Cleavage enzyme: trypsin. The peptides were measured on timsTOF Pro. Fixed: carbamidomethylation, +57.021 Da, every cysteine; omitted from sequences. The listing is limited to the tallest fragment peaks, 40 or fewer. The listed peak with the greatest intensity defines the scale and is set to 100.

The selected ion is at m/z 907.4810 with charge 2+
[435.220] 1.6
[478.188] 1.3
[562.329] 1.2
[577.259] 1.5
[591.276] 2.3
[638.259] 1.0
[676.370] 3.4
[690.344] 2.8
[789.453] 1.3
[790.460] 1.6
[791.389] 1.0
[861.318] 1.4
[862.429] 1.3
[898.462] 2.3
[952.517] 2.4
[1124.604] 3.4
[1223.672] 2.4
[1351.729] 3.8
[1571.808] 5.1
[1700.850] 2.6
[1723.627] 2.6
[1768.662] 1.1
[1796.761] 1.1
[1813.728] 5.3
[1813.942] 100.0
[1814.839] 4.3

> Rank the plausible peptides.
IEGYQVTAYLNKATSR
Confidence in the match: 99%

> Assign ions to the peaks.
internal-VTAY 435.220
internal-EGYQ 478.188
y5 562.329
b5 591.276
y6 676.370
b6 690.344
y7 789.453
b7 791.389
b8 862.429
precursor-H2O++ 898.462
y8 952.517
y10 1124.604
y11 1223.672
y12 1351.729
y14 1571.808
y15 1700.850
precursor 1813.942

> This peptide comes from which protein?
Vitellogenin (vtg1, Q92093, Oncorhynchus mykiss), residues 1202 to 1217; the same sequence is also encoded elsewhere (other genes: 42).

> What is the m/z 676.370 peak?
m/z 676.370 is due to y6, that is, the last 6 residues (NKATSR), charge 1+.